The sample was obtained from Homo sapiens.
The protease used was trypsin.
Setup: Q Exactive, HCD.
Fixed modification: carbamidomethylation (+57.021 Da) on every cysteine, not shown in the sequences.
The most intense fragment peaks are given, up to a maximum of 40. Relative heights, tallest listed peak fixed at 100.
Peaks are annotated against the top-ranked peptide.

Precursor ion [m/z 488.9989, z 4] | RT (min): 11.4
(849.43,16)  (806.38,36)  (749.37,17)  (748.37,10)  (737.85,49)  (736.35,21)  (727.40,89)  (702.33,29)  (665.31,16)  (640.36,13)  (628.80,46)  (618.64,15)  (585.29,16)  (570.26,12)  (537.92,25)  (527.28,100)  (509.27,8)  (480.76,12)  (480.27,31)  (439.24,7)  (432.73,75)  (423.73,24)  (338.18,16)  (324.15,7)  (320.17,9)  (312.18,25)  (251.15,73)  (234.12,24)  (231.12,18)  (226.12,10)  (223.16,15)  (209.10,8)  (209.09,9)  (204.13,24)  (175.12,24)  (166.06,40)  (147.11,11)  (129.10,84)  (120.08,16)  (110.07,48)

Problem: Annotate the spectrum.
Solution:
ion	m/z
y1 +R	175.12
y2 +H	312.18
y4 +EE	570.26
y11^2+	628.80
y12^2+ +F	702.33
y13^2+ +A	737.85
y14^2+ +H	806.38
y14^3+	537.92
y16^3+ +NK	618.64
b14-NH3^2+	748.37
Imm-H	110.07
Imm-F	120.08

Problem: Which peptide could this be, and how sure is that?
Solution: VNKHAFSGGRDTIEEHR, probability 99%

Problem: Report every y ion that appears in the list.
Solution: y1, y2, y4, y11, y12, y13, y14 and y16.

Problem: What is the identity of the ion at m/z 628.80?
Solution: The peak at m/z 628.80 is y11^2+: the last 11 residues (SGGRDTIEEHR), charge 2+.

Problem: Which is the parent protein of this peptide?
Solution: Tryptophan--tRNA ligase, cytoplasmic (WARS1, P23381), residues 372 to 388.